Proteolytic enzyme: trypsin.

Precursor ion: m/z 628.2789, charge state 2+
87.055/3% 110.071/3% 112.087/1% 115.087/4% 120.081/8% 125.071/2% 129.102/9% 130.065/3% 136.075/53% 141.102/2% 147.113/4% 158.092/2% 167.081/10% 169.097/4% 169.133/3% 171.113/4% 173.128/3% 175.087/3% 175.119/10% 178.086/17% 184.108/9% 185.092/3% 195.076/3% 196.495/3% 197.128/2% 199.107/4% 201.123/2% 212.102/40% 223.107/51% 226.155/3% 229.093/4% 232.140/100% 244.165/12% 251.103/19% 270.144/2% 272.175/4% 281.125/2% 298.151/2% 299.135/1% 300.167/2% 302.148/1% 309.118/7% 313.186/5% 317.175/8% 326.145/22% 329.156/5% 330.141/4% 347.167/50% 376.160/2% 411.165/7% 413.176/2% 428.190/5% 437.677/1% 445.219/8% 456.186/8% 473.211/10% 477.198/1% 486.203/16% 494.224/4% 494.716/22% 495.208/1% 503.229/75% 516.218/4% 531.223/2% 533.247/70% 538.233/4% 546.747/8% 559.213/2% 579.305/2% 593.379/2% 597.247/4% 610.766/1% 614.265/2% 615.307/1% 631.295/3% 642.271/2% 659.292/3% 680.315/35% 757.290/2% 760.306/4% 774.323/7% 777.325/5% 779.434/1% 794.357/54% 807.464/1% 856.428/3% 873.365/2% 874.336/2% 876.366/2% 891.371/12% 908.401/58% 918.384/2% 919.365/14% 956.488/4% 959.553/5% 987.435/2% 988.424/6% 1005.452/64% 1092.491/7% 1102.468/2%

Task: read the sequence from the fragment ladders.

The uncharged mass of the precursor at m/z 628.2789 (2+) is 1254.543 Da.

y ladder as read from the C-terminus, with water plus a proton (19.018) as the base:
y1 175.119: +156.101 = R
y2 232.140: +57.021 = G
y3 347.167: +115.027 = possibly D
y4 533.247: +186.080 = W
y5 680.315: +147.068 = F
y6 794.357: +114.042 = N
y7 908.401: +114.044 = N
y8 1005.452: +97.051 = P
y9 1092.491: +87.039 = S
From the last y ion to the intact peptide (MH+): 163.06 = Y

Putting the steps together: YSPNNFW<gap 115.027>GR. This is not a full sequence.

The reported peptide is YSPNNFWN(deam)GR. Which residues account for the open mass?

N(deam) accounts for the 115.027 gap (calc. 115.027).
Total: 1254.542 Da calculated, 1254.543 Da from the precursor.

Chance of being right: 98%
What each peak is:
87.055  immonium N
112.087  immonium R-NH3
120.081  immonium F
136.075  immonium Y
158.092  y(1)-NH3
167.081  internal-SP-H2O
175.119  y(1)
184.108  internal-PN-CO
185.092  internal-SP
212.102  internal-PN
223.107  a(2)
229.093  internal-NN
232.140  y(2)
251.103  b(2)
281.125  internal-SPN-H2O
299.135  internal-SPN
326.145  internal-PNN
329.156  y(3)-H2O
347.167  y(3)
376.160  internal-NNF
413.176  internal-SPNN
473.211  internal-PNNF
494.716  y(8)-NH3^2
503.229  y(8)^2
516.218  y(4)-NH3
533.247  y(4)
538.233  y(9)-NH3^2
546.747  y(9)^2
559.213  b(5)-NH3
659.292  internal-PNNFW
680.315  y(5)
774.323  internal-PNNFWN(deam)
777.325  y(6)-NH3
794.357  y(6)
891.371  b(7)-H2O
908.401  y(7)
988.424  y(8)-NH3
1005.452  y(8)
1092.491  y(9)